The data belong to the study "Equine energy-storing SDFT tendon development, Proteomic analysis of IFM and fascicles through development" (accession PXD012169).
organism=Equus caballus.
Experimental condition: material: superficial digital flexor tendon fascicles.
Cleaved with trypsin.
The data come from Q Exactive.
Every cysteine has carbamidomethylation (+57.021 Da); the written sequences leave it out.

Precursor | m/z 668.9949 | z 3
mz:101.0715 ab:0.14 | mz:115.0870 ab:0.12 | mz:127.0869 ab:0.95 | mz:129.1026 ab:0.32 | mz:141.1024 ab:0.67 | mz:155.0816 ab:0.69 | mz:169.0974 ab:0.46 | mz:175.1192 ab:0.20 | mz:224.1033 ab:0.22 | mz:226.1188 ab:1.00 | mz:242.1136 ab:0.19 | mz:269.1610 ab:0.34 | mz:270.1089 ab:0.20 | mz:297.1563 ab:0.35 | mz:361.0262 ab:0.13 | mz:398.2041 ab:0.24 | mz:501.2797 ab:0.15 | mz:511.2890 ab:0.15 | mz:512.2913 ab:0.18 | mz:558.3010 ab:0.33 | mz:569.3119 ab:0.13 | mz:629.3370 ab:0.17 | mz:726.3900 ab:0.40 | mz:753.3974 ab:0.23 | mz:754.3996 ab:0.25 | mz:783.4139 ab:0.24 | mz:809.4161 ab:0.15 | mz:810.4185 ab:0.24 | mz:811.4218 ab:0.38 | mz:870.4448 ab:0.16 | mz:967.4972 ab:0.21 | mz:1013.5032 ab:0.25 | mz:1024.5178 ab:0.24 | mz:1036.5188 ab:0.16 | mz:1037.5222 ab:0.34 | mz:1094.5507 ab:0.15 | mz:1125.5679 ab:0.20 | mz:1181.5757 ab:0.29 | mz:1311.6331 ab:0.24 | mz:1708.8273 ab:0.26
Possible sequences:
1) PAGAPGDKGETGPSGPAGPTGAR, probability 0.99
Molecular formula: C83H133N27O31
Mass error: -1.6 ppm
Bonds covered: 14 of 22
Species: Equus caballus
Cleavage: one end was not made by the enzyme
Labelled peaks: 127.0869 = internal PG-CO | 141.1024 = a2 | 155.0816 = internal PG | 169.0974 = b2 | 175.1192 = y1 | 224.1033 = internal GPS-H2O | 226.1188 = b3 | 242.1136 = internal GPS | 269.1610 = a4 | 270.1089 = internal PGD | 297.1563 = b4 | 398.2041 = internal PGDK | 501.2797 = y5 | 558.3010 = y6 | 629.3370 = y7 | 726.3900 = y8 | 783.4139 = y9 | 870.4448 = y10 | 967.4972 = y11 | 1024.5178 = y12 | 1125.5679 = y13 | 1311.6331 = y15 | 1708.8273 = y19